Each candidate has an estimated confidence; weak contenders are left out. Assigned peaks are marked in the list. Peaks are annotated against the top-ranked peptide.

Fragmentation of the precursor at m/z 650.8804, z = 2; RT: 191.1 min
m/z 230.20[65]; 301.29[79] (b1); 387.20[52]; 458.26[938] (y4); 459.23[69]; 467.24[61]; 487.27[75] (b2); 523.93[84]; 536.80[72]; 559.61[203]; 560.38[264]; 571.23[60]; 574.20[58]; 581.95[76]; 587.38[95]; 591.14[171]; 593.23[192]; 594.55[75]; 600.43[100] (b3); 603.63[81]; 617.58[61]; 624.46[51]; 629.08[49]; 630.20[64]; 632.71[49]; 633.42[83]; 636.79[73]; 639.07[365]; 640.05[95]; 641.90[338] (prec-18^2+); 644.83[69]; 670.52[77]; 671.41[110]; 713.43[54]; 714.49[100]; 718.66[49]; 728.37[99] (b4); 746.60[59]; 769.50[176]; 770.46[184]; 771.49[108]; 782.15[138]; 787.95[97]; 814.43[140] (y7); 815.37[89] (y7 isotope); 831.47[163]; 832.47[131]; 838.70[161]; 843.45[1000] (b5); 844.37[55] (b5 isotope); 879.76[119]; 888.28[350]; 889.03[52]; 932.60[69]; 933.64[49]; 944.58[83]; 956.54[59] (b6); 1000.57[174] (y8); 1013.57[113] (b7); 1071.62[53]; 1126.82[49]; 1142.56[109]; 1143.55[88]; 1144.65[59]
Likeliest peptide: [+229.1629]-AWLQDLGLR
Match probability: 0.99
Modified residues: a TMT 6/10/11-plex tag on the N-terminus
Elemental formula: C57[13C]4H98N15[15N]O15
Share of listed intensity explained: 38%
Organism: Rattus norvegicus
Termini: one end was not made by the enzyme
Stretches of unproven order: L8-R9

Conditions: Taxon: Rattus norvegicus. Sample conditions: strain: Han Wistar (RjHan:WI); time: 12 weeks on diet; diet: CDAA and CSAA animals mixed in one TMT plex. Digestion enzyme: trypsin. MS/MS on Orbitrap Fusion Lumos, fragmentation by CID. Fragments were measured at unit resolution, so match them within 0.5 m/z.